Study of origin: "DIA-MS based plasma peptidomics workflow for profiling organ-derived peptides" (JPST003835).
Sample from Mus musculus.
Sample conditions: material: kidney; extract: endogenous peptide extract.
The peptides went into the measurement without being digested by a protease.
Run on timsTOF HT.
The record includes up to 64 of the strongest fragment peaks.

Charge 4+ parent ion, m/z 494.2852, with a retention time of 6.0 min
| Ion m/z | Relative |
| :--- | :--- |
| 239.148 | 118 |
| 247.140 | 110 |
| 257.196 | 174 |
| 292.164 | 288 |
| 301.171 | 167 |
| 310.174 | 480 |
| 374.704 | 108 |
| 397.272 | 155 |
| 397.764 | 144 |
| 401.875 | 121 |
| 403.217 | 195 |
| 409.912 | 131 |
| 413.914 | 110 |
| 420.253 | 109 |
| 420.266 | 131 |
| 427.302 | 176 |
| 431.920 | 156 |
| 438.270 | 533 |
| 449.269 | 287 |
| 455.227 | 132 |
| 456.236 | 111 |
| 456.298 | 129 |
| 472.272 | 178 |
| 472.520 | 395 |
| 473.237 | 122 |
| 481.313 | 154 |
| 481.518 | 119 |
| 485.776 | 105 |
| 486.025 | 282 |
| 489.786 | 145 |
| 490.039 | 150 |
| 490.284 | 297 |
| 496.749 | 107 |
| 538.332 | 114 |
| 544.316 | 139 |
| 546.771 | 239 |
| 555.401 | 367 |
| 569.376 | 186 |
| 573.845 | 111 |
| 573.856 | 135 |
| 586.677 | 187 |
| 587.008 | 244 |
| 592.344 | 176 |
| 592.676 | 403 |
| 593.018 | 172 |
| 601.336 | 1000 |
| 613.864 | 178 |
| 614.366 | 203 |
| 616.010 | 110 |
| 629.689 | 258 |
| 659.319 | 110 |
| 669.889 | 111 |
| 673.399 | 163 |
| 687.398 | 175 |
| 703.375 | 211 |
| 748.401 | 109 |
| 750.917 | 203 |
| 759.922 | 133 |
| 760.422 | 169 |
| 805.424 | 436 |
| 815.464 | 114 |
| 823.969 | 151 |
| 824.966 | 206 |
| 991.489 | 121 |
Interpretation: AQKKLGKKTGEGFYKYK, 99%
Chemical formula: C92H148N24O24
Theoretical neutral mass: 1973.1098 Da
Source protein: Hydroxyacyl-coenzyme A dehydrogenase, mitochondrial (Hadh, Q61425)
Observed mass: 1973.112 Da
Residues whose order the peaks leave open: A1-Q2, G6-K8, G10-E11, Y16-K17
Marked peaks:
y2 310.174
y3 438.270
y4 601.336
y4^2+ 301.171
y5 748.401
y5^2+ 374.704
y6 805.424
y6^2+ 403.217
y8 991.489
y9^2+ 546.771
y12^2+ 703.375
y13^2+ 759.922
y14^2+ 823.969
y15^3+ 592.344
b4 456.298
b5 569.376
b12^2+ 613.864
b13^2+ 687.398
y2-H2O 292.164
y13-H2O^2+ 750.917
y14-NH3^2+ 815.464
b14-NH3^2+ 760.422
parent-H2O^4+ 489.786
int KK 257.196
int KKLG 427.302
int YKY 455.227
parent-H2O^4+ isotope 490.039
b12^2+ isotope 614.366